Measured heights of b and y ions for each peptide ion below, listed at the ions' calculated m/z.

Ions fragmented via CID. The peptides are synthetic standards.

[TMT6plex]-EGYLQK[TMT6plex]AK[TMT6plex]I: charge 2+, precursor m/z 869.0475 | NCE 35
359.213 8 b1
416.234 7 b2
459.331 3 y4++
489.360 9 y2
523.360 4 y5++
560.397 21 y3
579.298 25 b3
579.902 6 y6++
589.353 11 b6++
624.871 6 b7++
661.434 3 y7++
689.945 66 y8++
692.382 14 b4
803.500 100 b8++
820.440 23 b5
917.655 15 y4
1045.713 18 y5
1158.797 14 y6
1177.698 16 b6
1248.735 11 b7
1321.861 4 y7
1378.882 20 y8

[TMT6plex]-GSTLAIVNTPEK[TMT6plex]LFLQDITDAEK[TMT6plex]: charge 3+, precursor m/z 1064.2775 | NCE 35
346.195 1 y4++
374.224 2 b2
376.276 17 y1
475.271 8 b3
505.318 8 y2
576.355 55 y3
588.355 20 b4
631.346 3 y9++
659.393 35 b5
691.382 9 y4
704.880 1 y10++
761.422 1 y11++
772.477 40 b6
792.430 22 y5
835.498 32 b12++
871.545 26 b7
892.040 31 b13++
905.514 38 y6
940.051 24 y12++
965.574 24 b14++
985.588 20 b8
1004.572 10 y13++
1020.541 24 y7
1022.116 44 b15++
1053.098 10 y14++
1086.146 15 b16++
1086.636 32 b9
1103.622 9 y15++
1143.659 86 b17++
1148.600 12 y8
1160.644 14 y16++
1183.688 3 b10
1200.201 26 b18++
1210.178 42 y17++
1250.725 14 b19++
1261.684 21 y9
1266.720 14 y18++
1302.238 16 y19++
1308.238 100 b20++
1312.731 9 b11
1343.757 12 b21++
1358.781 11 y20++
1408.278 17 b22++
1408.752 43 y10
1452.820 8 y22++
1521.836 11 y11
1669.989 2 b12
1783.073 1 b13
1930.141 2 b14

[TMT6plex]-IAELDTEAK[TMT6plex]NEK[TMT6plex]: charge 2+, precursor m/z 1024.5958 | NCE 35
343.254 13 b1
376.276 15 y1
414.291 13 b2
505.318 7 y2
543.334 40 b3
588.853 1 y6++
619.361 17 y3
639.377 43 y7++
656.418 16 b4
696.890 5 y8++
715.419 4 b9++
753.432 18 y9++
771.445 100 b5
772.440 31 b10++
817.954 8 y10++
836.962 22 b11++
853.472 19 y11++
872.493 9 b6
976.619 20 y4
1001.535 42 b7
1047.656 44 y5
1072.572 12 b8
1176.699 15 y6
1277.747 92 y7
1392.773 28 y8
1429.830 14 b9
1505.858 21 y9
1543.873 7 b10
1634.900 11 y10
1672.916 18 b11
1705.937 23 y11

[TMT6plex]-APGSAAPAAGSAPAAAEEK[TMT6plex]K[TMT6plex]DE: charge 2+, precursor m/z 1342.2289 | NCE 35
455.282 1 b3
542.314 7 b4
613.351 15 b5
620.345 2 y3
684.388 29 b6
781.441 1 b7
808.948 2 y11++
852.478 9 b8
880.975 3 y13++
916.494 3 y14++
923.515 12 b9
952.012 2 y15++
977.603 12 y4
980.536 5 b10
1000.539 33 y16++
1032.560 3 b19++
1036.057 8 y17++
1067.568 11 b11
1071.576 3 y18++
1106.646 11 y5
1115.092 4 y19++
1138.605 22 b12
1192.129 61 y21++
1211.189 11 b20++
1235.688 10 y6
1268.702 100 b21++
1306.725 17 y7
1377.763 14 y8
1448.800 6 y9
1545.852 55 y10
1577.812 5 b17
1616.890 11 y11
1703.922 7 y12
1706.855 6 b18
1760.943 18 y13
1831.980 9 y14
1903.017 2 y15
2000.070 23 y16

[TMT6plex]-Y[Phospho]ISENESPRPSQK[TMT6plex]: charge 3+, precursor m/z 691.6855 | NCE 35
296.187 1 y3++
344.713 7 y4++
376.276 15 y1
422.764 7 y5++
471.290 58 y6++
473.200 15 b1
504.334 9 y2
514.806 100 y7++
579.327 14 y8++
586.284 10 b2
591.366 9 y3
636.349 63 y9++
673.316 4 b3
688.419 2 y4
700.870 6 y10++
741.845 1 b10++
744.386 16 y11++
785.361 8 b11++
800.928 25 y12++
802.359 36 b4
849.390 5 b12++
916.401 12 b5
941.573 10 y6
1028.605 6 y7
1045.444 41 b6
1132.476 4 b7
1229.529 2 b8
1271.691 1 y9